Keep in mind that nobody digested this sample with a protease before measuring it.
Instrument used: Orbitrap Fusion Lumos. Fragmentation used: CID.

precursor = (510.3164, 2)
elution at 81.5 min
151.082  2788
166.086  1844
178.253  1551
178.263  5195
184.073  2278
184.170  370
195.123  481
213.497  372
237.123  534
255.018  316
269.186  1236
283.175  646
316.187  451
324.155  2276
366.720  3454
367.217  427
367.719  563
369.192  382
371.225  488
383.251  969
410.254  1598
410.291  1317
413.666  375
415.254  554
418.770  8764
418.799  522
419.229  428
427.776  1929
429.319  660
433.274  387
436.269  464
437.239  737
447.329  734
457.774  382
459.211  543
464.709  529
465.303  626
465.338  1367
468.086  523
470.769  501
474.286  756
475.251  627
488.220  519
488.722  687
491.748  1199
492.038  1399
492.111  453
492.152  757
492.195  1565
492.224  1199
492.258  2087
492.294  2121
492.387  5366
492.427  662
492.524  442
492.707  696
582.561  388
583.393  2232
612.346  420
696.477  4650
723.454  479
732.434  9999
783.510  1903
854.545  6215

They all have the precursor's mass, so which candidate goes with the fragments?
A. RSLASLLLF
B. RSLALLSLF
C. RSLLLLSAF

Chosen: C (RSLLLLSAF).

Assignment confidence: 0.99
Assignments: 418.770 [b8-H2O²⁺], 854.545 [b8], 696.477 [b6], 324.155 [y3], 583.393 [b5], 427.776 [b8²⁺], 783.510 [b7], 166.086 [y1], 383.251 [b7-H2O²⁺], 437.239 [y4], 237.123 [y2], 419.229 [y4-H2O]